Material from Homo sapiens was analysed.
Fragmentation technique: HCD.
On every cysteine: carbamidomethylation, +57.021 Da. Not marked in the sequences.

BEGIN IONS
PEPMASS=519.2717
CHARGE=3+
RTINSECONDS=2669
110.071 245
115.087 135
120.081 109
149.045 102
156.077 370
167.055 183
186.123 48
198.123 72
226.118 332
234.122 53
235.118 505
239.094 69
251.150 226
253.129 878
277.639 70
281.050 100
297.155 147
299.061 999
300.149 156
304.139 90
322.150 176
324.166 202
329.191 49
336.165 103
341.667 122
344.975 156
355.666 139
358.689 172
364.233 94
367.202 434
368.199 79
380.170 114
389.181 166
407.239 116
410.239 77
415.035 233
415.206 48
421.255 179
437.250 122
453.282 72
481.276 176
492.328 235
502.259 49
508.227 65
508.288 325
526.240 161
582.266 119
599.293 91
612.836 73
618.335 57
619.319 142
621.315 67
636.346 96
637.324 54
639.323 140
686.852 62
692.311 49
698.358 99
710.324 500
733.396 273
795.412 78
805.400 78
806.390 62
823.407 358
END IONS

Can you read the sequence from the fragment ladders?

Taking the precursor at m/z 519.2717 with its charge of 3+, we get a neutral mass of 1554.793 Da.

Reading from the C-terminal end, the y series starts at water plus a proton (19.018):
y1 156.077: +137.059 = H
y2 253.129: +97.052 = P
y3 324.166: +71.037 = A
y4 437.250: +113.084 = L/I
y5 508.288: +71.038 = A
y6 636.346: +128.058 = Q
y7 733.396: +97.050 = P
From the final y ion to the full peptide (MH+): 822.40 = an unresolved gap

b series from the N-terminal end, starting value H+ (1.007):
b 322.150: +321.143 = an unresolved gap
b 582.266: +260.116 = a mass that would fit L/I + M(+15.99), or P + Y
b 710.324: +128.058 = Q
b 823.407: +113.083 = L/I

Sequence with mass gaps: [321.143 Da][260.116 Da]QLPQALAPH. Mass does not tell L from I, so L stands for either.

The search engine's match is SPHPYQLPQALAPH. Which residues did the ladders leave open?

SPH accounts for the 321.143 gap (calc. 321.144).
PY accounts for the 260.116 gap (calc. 260.116).
Its calculated mass is 1554.794 Da, and the precursor gives 1554.793.

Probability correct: 99%
Fragment assignments: imm. H 110.071, y1 156.077, int(PQ-CO) 198.123, int(PQ) 226.118, y2-H2O 235.118, y2 253.129, int(PQA) 297.155, b3-H2O 304.139, b3 322.150, y3 324.166, b6 2+ 355.666, y7-NH3 2+ 358.689, y7 2+ 367.202, int(PYQ) 389.181, int(LPQA) 410.239, y4 437.250, int(PQALA) 481.276, y5 508.288, int(HPYQ) 526.240, b5 582.266, y6-NH3 619.319, y6 636.346, b6-H2O 692.311, b6 710.324, y7 733.396, a7 795.412, b7-H2O 805.400, b7 823.407